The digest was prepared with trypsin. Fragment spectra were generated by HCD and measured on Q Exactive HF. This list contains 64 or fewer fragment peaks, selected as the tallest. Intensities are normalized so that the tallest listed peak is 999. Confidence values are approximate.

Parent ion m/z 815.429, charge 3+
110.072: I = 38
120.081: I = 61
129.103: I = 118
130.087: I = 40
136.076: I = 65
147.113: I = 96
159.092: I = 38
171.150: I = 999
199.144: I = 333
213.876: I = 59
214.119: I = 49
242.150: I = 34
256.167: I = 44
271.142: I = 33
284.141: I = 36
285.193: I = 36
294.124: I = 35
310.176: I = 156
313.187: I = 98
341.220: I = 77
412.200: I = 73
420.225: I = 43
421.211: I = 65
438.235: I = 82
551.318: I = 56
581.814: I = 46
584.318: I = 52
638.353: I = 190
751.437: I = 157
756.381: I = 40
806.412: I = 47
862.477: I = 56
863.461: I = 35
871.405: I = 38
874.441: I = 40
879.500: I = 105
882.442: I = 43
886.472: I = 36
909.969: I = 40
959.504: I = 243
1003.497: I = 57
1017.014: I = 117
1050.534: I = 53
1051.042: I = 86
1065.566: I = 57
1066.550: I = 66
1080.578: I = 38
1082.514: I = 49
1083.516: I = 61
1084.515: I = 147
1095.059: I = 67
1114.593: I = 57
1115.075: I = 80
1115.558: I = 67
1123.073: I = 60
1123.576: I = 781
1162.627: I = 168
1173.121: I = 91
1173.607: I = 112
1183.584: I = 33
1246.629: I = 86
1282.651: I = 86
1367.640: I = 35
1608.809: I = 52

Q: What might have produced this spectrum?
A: VVGGVDVRPNSW[Oxidation]PWQISLQYK - 85%

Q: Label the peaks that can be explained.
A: 129.103 y1-H2O+, 130.087 y1-NH3+, 136.076 imm(Y), 147.113 y1+, 159.092 imm(W), 171.150 a2+, 199.144 b2+, 214.119 internal VGG, 242.150 internal QI, 256.167 b3+, 284.141 internal PW, 285.193 a4+, 310.176 y2+, 313.187 b4+, 412.200 internal PWQ, 420.225 y3-H2O+, 421.211 y3-NH3+, 438.235 y3+, 551.318 y4+, 581.814 y9++, 638.353 y5+, 751.437 y6+, 862.477 b9-NH3+, 879.500 b9+, 909.969 y14++, 959.504 y15++, 1017.014 y16++, 1065.566 y8+, 1066.550 y17++, 1080.578 b11+, 1095.059 y18++, 1123.576 y19++, 1162.627 y9+, 1173.121 y20++, 1282.651 b12+